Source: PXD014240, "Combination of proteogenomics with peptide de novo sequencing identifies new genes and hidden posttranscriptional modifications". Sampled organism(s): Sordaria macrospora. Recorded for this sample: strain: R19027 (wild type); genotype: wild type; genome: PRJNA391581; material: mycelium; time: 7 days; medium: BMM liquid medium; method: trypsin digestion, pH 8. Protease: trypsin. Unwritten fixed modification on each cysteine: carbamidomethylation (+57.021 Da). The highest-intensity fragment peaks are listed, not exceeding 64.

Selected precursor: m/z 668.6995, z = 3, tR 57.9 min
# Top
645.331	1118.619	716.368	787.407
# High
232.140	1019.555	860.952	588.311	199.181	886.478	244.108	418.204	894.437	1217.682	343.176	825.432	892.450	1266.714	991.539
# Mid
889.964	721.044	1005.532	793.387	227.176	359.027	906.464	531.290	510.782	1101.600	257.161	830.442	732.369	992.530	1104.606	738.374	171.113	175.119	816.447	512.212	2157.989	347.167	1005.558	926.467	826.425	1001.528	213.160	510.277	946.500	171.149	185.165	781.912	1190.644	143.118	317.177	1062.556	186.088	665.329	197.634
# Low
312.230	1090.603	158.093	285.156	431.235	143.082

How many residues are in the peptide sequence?
It has 21 residues.

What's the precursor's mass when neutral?
The m/z less the proton mass (1.00728), all multiplied by 3, is 2003.077 Da.

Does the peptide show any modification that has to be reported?
No modification to report.

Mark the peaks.
645.331 y7, 1118.619 b11, 716.368 y8, 787.407 y9, 232.140 y2, 1019.555 b10, 860.952 y18 2+, 588.311 y6, 199.181 a2, 886.478 y10, 418.204 y4, 1217.682 b12, 1266.714 y14, 227.176 b2, 906.464 b9, 531.290 y5, 738.374 b7, 171.113 internal LG, 175.119 y1, 347.167 y3, 213.160 internal LV, 510.277 b10 2+, 185.165 internal LV-CO, 143.118 internal LG-CO, 186.088 internal AGG, 312.230 internal LVV, 158.093 y1-NH3, 143.082 internal AA

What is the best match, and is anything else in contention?
  LLGTTDHPALVVAAGGIADGR [secure, 99%]